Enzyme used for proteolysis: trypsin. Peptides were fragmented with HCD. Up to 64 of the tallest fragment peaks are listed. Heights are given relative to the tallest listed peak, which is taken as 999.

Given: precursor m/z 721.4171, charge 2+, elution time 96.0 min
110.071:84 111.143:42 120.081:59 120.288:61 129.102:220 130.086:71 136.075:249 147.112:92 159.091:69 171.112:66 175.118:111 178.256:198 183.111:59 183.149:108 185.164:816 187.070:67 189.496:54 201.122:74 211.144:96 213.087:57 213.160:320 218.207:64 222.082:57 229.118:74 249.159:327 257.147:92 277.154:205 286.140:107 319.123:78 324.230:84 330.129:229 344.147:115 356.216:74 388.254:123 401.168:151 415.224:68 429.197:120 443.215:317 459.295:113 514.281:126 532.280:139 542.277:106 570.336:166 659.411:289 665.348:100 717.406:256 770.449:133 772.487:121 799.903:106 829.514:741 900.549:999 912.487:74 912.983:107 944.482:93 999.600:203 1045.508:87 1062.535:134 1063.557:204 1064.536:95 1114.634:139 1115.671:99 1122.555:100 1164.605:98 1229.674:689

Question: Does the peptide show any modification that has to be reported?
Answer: No, none to report.

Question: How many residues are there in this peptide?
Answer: A total of 15 residues.

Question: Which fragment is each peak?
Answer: 900.549 -> y10, 185.164 -> a2, 829.514 -> y9, 1229.674 -> y13, 213.160 -> b2, 443.215 -> b4, 659.411 -> y7, 330.129 -> int(DDV), 129.102 -> y1-H2O, 999.600 -> y11, 401.168 -> int(DDVA), 1114.634 -> y12, 388.254 -> y4, 772.487 -> y8, 344.147 -> int(IDD), 459.295 -> y5, 286.140 -> int(DVA), 542.277 -> b5, 1164.605 -> b13-H2O, 147.112 -> y1, 201.122 -> int(IS), 229.118 -> int(ID), 130.086 -> y1-NH3, 171.112 -> int(VA), 183.111 -> int(IS-H2O)

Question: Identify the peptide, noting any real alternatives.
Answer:
1) VIDDVAGISIAGALK (99%)

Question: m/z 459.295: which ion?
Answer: m/z 459.295 is identified as y5, representing the last 5 residues (AGALK), charge 1+.

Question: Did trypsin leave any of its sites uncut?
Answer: There are none.

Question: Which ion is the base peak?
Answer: At m/z 900.549: y10, corresponding to the last 10 residues (AGISIAGALK), charge 1+.

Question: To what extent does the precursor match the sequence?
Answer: Computed m/z 721.4167, giving +0.6 ppm error.